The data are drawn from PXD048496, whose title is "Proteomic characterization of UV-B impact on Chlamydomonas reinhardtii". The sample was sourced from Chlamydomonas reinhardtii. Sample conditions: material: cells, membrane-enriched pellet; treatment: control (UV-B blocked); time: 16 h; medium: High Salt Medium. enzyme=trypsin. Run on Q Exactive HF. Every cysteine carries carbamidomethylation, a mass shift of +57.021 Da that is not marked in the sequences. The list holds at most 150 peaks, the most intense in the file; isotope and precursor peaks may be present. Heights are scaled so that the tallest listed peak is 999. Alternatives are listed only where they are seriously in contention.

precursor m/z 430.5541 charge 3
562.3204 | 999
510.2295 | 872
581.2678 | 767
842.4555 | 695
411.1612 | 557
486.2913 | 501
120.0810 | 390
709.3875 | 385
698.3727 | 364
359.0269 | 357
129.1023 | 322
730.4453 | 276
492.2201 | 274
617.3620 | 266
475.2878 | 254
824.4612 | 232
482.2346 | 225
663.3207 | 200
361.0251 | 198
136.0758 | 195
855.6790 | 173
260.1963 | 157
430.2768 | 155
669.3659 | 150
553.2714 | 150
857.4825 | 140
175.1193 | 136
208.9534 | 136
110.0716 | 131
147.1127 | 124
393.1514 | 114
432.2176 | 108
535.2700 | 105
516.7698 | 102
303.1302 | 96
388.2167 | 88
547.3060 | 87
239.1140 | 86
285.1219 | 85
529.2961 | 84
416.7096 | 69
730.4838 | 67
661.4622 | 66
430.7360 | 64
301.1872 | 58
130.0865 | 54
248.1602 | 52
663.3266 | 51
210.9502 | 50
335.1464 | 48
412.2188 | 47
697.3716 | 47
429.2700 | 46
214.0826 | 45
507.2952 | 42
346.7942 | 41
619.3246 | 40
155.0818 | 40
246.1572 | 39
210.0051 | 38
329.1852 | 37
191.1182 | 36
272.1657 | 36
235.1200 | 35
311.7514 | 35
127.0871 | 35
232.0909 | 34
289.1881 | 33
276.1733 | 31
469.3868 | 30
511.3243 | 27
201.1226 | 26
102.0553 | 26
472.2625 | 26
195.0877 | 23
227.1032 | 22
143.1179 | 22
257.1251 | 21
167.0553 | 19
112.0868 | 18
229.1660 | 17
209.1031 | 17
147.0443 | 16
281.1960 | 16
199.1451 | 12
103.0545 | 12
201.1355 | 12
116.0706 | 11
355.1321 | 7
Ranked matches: {"HTGDVAFSGSAIK": "99%"}
Elemental formula: C56H88N16O19
Intensity explained: 49%
Cleavages seen: 8 of 12
Source protein: Plasma membrane ATPase (PMA2, Q93Z22)
Organism: Chlamydomonas reinhardtii
Peak assignments: 110.0716 H immonium; 120.0810 F immonium; 129.1023 y1-H2O; 130.0865 y1-NH3; 147.1127 y1; 201.1226 y4-NH3²⁺; 214.0826 SGS-H2O internal; 232.0909 SGS internal; 239.1140 b2; 260.1963 y2; 303.1302 SGSA internal; 393.1514 b4-H2O; 411.1612 b4; 475.2878 y5; 482.2346 a5; 492.2201 b5-H2O; 510.2295 b5; 553.2714 a6; 562.3204 y6; 581.2678 b6; 709.3875 y7